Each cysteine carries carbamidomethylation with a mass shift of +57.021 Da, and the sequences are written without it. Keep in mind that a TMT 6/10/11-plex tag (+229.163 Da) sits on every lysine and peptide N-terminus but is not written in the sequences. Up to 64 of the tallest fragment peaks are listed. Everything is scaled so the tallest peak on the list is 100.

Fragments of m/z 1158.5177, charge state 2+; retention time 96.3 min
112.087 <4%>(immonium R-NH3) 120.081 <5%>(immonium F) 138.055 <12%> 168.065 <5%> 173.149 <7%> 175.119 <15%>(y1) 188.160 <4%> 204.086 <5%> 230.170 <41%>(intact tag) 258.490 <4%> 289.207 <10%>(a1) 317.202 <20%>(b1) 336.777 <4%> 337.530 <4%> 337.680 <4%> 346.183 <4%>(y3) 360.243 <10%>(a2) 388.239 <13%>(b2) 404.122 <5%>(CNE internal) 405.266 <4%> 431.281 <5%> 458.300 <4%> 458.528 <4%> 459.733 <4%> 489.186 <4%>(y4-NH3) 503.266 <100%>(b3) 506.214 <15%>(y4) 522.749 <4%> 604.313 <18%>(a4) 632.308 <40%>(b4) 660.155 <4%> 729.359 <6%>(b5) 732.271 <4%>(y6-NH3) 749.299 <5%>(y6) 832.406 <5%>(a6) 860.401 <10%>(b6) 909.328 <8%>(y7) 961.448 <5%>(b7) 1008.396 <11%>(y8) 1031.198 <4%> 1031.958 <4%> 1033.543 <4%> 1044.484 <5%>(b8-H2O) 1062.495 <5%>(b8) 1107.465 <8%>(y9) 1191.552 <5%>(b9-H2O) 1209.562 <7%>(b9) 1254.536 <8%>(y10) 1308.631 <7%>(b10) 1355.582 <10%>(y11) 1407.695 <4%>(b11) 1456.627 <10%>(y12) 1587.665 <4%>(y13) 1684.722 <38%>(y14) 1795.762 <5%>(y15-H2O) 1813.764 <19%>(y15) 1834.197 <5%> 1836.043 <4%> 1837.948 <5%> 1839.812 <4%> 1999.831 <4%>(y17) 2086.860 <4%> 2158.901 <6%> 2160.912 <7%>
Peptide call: SADEPMTTFVVCNECGNR
Confidence: secure
Mods: only the fixed ones
Formula: C91[13C]4H151N26[15N]O34S3
Monoisotopic mass: 2315.0183 Da
Precursor mass error: +1.1 ppm
Cleavages seen: 15 of 17
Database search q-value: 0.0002
From protein: Transcription elongation factor A protein 1 (Tcea1, P10711)
Protein positions: 280-297
Observed mass: 2315.021 Da

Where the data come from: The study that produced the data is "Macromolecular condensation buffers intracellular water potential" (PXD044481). Species sampled: Mus musculus. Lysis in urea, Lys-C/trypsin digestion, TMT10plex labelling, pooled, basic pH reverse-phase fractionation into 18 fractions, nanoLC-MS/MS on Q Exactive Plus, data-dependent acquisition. Sample conditions: material: primary lung fibroblasts; tmt channels: control, hypoosmotic, hyperosmotic, low temperature, high temperature (duplicates) mixed in one run. Protein cleavage by trypsin. Fragmentation = HCD.